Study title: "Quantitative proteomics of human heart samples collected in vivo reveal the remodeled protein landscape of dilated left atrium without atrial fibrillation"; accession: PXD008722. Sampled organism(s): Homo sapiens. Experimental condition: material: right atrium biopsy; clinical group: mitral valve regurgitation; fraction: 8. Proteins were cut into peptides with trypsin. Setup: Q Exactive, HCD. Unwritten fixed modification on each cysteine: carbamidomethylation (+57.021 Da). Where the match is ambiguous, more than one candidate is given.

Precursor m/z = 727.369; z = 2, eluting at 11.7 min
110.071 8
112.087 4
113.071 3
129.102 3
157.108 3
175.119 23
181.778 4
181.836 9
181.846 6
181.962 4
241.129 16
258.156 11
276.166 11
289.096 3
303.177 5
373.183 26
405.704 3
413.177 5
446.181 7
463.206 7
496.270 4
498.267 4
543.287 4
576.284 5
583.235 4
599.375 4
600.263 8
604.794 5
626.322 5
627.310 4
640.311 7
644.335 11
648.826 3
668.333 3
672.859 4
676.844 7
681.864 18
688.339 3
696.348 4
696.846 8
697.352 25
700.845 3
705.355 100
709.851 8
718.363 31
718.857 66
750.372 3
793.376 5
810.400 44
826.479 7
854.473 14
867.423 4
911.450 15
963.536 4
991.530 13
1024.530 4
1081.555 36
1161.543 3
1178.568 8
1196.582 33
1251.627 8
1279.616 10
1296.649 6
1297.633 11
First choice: TRDGLTPLHCGAR
Reliability: 99%
Close rivals: -
Calculated monoisotopic mass: 1452.7256 Da
Backbone bonds with an ion: 11 of 12
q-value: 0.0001
Source protein: Ankyrin-3 (ANK3, Q12955)
Location: 298-310
Species: Homo sapiens
Residues whose order the peaks leave open: P7-L8
Annotation:
110.071: imm(H)
112.087: imm(R-NH3)
157.108: y1-H2O
175.119: y1
241.129: b2-NH3
258.156: b2
289.096: CGA internal
303.177: y3
373.183: b3
405.704: y7^2
413.177: b4-NH3
446.181: y4-NH3
463.206: y4
496.270: b9^2
543.287: b5
576.284: b10^2
583.235: y5-NH3
600.263: y5
604.794: b11^2
626.322: b6-H2O
627.310: b6-NH3
640.311: b12^2
644.335: b6
668.333: y12-NH3^2
676.844: y12^2
718.363: parent-H2O^2
718.857: parent-NH3^2
793.376: y7-NH3
810.400: y7
826.479: a8
854.473: b8
911.450: y8
963.536: a9
991.530: b9
1024.530: y9
1081.555: y10
1178.568: y11-H2O
1196.582: y11
1251.627: a12
1279.616: b12